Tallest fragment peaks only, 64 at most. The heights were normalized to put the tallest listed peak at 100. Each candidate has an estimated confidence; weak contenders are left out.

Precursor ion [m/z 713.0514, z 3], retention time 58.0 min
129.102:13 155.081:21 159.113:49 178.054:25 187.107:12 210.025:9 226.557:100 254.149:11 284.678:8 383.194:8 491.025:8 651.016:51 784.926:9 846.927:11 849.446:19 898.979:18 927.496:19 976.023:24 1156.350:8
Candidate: SVPGVELTSEHLEKEELLK 0.90
Modifications: none; Error: +0.4 ppm; Intensity explained: 55%; Backbone bonds with an ion: 5 of 18; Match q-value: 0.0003; Measured neutral mass: 2136.132 Da
Identified fragments:
129.102 13 y1-H2O
155.081 21 n/a
159.113 49 a2
178.054 25 n/a
187.107 12 b2
210.025 9 n/a
226.557 100 n/a
254.149 11 internal VPG
284.678 8 n/a
383.194 8 internal PGVE
491.025 8 n/a
651.016 51 y17^3+
784.926 9 y13^2+
846.927 11 n/a
849.446 19 y14^2+
898.979 18 y15^2+
927.496 19 y16^2+
976.023 24 y17^2+
1156.350 8 n/a

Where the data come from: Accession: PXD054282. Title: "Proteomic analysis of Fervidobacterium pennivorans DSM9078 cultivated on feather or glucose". Origin (species): Fervidobacterium pennivorans DSM 9078. Experimental condition: strain: DSM 9078; genome: CP003260. The protease used was trypsin. MS/MS acquired on Orbitrap Exploris 480.